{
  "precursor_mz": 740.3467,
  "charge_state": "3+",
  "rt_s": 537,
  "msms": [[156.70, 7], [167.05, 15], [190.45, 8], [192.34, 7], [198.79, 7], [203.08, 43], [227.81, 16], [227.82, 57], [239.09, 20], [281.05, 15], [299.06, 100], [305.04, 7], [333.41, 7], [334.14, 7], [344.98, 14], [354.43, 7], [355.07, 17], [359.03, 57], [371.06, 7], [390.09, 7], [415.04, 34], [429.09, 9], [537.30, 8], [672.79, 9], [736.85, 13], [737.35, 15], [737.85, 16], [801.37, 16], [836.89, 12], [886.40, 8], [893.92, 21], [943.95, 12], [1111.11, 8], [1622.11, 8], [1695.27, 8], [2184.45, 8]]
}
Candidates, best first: {"ADFVNAENSTGFHNPREASR": "probable"}
Molecular formula: C93H139N31O33; Calculated mass: 2218.0152 Da; Precursor mass error: +1.4 ppm; Intensity explained: 16%; Backbone bonds with an ion: 5 of 19; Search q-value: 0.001
Peak labels: 334.14 b(3), 736.85 y(13)++, 737.35 y(13)++ 13C, 737.85 y(13)++ 13C2, 801.37 y(14)++, 836.89 y(15)++, 893.92 y(16)++

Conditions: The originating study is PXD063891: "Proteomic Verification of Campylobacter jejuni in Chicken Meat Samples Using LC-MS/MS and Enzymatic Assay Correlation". Species sampled: Campylobacter jejuni. Protease used: trypsin. Which instrument? Orbitrap Exploris 240.